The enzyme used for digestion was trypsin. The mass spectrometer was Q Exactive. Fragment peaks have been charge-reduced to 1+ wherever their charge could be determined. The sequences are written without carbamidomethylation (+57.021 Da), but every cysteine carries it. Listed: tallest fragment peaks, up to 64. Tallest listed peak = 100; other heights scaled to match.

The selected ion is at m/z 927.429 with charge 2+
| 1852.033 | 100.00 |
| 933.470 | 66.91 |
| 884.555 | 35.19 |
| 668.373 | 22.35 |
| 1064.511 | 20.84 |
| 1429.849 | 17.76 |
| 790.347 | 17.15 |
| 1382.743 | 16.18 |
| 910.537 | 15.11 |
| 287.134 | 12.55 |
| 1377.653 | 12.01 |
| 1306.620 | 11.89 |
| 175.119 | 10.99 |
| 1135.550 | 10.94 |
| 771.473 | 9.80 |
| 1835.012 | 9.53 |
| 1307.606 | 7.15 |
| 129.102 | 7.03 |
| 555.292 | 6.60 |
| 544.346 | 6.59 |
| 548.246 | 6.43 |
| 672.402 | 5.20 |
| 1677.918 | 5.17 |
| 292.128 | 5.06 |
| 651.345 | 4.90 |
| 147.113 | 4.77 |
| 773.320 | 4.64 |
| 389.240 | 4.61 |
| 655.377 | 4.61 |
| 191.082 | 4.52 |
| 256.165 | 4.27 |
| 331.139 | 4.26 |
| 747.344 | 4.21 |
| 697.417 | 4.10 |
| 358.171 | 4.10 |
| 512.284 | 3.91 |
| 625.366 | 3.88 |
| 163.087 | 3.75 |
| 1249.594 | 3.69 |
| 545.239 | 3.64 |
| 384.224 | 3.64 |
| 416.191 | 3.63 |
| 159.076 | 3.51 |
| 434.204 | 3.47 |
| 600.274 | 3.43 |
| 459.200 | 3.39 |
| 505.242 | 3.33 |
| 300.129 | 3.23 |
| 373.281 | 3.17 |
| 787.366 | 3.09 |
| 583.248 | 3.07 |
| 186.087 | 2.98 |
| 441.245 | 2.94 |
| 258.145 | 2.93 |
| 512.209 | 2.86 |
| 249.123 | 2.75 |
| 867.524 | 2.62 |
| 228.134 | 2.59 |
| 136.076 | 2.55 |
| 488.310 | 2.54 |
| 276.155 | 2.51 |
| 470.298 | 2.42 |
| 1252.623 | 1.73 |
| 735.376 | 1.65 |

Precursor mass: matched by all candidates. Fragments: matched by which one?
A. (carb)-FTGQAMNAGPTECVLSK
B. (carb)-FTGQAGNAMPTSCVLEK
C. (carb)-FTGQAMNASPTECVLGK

Option: B; peptide: (carb)-FTGQAGNAMPTSCVLEK. Compare the matched b and y ions: 8 for A, 15 for B and 6 for C.

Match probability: 85%
Identified fragments:
y1-H2O: 129.102
y1: 147.113
a1: 163.087
b1: 191.082
y2-H2O: 258.145
y2: 276.155
internal-TGQ: 287.134
b2: 292.128
b3-H2O: 331.139
internal-TGQA: 358.171
y3: 389.240
b4-H2O: 459.200
y4-H2O: 470.298
y4: 488.310
internal-PTSCV: 545.239
b5: 548.246
y6: 735.376
b8-NH3: 773.320
b8: 790.347
y8: 933.470
y9: 1064.511
y10: 1135.550
y11: 1249.594
y12: 1306.620
y13: 1377.653